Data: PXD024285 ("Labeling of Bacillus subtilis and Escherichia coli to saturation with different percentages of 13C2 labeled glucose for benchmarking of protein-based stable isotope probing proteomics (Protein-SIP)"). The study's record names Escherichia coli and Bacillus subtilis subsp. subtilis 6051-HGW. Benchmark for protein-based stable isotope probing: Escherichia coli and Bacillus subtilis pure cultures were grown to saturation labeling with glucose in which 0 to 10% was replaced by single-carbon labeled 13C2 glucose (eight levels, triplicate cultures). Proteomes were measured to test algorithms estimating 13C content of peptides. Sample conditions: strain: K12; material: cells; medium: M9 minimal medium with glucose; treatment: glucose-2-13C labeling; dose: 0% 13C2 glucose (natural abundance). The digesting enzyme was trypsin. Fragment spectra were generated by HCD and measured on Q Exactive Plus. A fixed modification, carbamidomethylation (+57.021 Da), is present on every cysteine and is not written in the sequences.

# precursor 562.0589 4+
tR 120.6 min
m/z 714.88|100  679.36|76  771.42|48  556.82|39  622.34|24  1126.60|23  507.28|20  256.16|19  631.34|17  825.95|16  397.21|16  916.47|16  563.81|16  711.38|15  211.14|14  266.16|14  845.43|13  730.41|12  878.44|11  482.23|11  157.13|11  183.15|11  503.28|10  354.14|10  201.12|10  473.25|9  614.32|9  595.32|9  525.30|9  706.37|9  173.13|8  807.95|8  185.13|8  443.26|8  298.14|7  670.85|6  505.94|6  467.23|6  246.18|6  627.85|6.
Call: ISEHKPEAVKPLADVQEQVK [secure]
Molecular formula: C99H165N27O32 | Error: -2.2 ppm | Explained intensity: 38% | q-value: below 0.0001 | Species: Escherichia coli
Labelled peaks: 246.18 [y2] | 503.28 [y4] | 631.34 [y5] | 730.41 [y6] | 845.43 [y7] | 916.47 [y8] | 1126.60 [y10] | 563.81 [y10^2] | 627.85 [y11^2] | 825.95 [y15^2] | 711.38 [y19^3] | 201.12 [b2] | 467.23 [b4] | 595.32 [b5] | 505.94 [b14^3] | 807.95 [b15^2] | 614.32 [y5-NH3] | 173.13 [a2] | 298.14 [PEA internal] | 354.14 [SEH internal] | 397.21 [PEAV internal] | 482.23 [SEHK internal] | 525.30 [PEAVK internal]